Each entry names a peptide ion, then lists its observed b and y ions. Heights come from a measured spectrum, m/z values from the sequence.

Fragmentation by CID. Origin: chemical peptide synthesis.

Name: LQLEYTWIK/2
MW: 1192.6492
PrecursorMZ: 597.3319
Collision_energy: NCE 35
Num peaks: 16
242.150 300 b2
260.197 20 y2
355.234 70 b3
446.276 60 y3
476.761 10 y7++
484.277 80 b4
540.790 100 y8++
547.324 110 y4
647.340 30 b5
710.387 170 y5
748.388 40 b6
839.430 270 y6
934.467 40 b7
952.514 999 y7
1047.551 60 b8
1080.572 10 y8

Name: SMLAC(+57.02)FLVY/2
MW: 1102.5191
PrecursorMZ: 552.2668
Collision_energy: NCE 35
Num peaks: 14
182.081 340 y1
219.080 11 b2
281.150 99 y2
332.164 33 b3
394.234 66 y3
403.201 88 b4
541.302 296 y4
563.232 165 b5
701.333 99 y5
710.300 110 b6
772.370 44 y6
823.384 99 b7
885.454 22 y7
922.453 999 b8

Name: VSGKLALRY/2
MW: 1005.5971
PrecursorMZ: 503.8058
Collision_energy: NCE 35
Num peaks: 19
182.081 100 y1
186.616 140 b4++
187.108 50 b2
338.182 80 y2
372.224 130 b4
382.245 130 y6++
410.756 420 y7++
413.269 440 b8++
451.266 190 y3
454.272 859 y8++
485.308 240 b5
522.303 759 y4
556.345 50 b6
635.388 999 y5
669.429 40 b7
763.482 50 y6
820.504 190 y7
825.531 100 b8
907.536 50 y8

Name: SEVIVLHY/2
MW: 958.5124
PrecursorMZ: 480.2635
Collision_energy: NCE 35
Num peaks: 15
182.081 130 y1
217.082 769 b2
316.150 529 b3
319.140 170 y2
372.226 80 y6++
389.727 90 b7++
429.234 310 b4
432.224 240 y3
436.747 20 y7++
528.303 160 b5
531.293 589 y4
641.387 110 b6
644.377 809 y5
743.445 999 y6
778.446 260 b7

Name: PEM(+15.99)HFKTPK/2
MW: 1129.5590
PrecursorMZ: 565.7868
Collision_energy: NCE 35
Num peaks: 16
227.103 200 b2
244.166 849 y2
345.213 549 y3
374.138 200 b3
452.739 999 y7++
473.308 150 y4
492.734 250 b8++
511.197 450 b4
517.260 350 y8++
620.377 200 y5
658.265 450 b5
757.436 549 y6
786.360 649 b6
887.408 500 b7
904.471 250 y7
984.461 100 b8

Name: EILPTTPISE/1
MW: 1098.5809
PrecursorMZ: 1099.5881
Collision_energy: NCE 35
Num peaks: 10
445.229 220 y4
546.277 70 y5
554.318 20 b5
655.366 180 b6
744.377 999 y7
752.419 10 b7
857.461 460 y8
865.503 90 b8
952.535 80 b9
970.546 10 y9

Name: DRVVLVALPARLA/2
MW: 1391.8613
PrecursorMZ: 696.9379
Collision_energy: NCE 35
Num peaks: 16
272.135 20 b2
482.303 10 b9++
527.330 50 y5
583.356 20 b5
595.872 170 b11++
639.424 999 y12++
652.414 80 b12++
682.425 20 b6
711.451 60 y7
753.462 40 b7
810.520 60 y8
866.546 110 b8
923.604 70 y9
1022.672 40 y10
1034.636 10 b10
1121.740 70 y11

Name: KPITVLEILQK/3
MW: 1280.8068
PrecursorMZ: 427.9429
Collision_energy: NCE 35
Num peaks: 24
147.113 60 y1
226.155 20 b2
251.173 160 y4++
270.181 30 b5++
275.171 130 y2
315.695 130 y5++
326.723 360 b6++
339.239 30 b3
372.237 589 y6++
388.255 490 y3
391.245 629 b7++
440.287 120 b4
447.787 220 b8++
501.340 519 y4
504.329 140 b9++
528.837 20 y9++
539.355 999 b5
568.358 220 b10++
577.363 20 y10++
630.382 779 y5
652.439 260 b6
743.466 150 y6
781.482 200 b7
894.566 40 b8

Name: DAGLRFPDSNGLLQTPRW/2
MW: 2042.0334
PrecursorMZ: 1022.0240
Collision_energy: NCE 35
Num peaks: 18
458.251 20 y3
513.278 20 b5
559.299 20 y4
660.346 10 b6
757.399 100 b7
800.441 30 y6
872.426 380 b8
919.979 70 b17++
928.992 250 y16++
964.510 999 y17++
970.547 20 y8
1171.622 370 y10
1243.607 10 b12
1356.691 20 b13
1383.702 50 y12
1484.749 10 b14
1530.770 30 y13
1585.797 20 b15

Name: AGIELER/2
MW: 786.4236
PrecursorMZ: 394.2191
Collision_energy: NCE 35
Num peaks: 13
129.066 30 b2
175.119 60 y1
242.150 220 b3
304.162 190 y2
330.190 809 y5++
358.701 40 y6++
371.193 240 b4
417.246 500 y3
484.277 90 b5
546.288 999 y4
613.319 50 b6
659.372 160 y5
716.394 110 y6

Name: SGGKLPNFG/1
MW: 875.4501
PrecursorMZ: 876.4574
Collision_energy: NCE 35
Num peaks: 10
330.177 220 b4
434.203 260 y4
443.261 999 b5
540.314 40 b6
547.287 190 y5
654.357 120 b7
675.382 50 y6
732.404 90 y7
789.425 10 y8
801.425 569 b8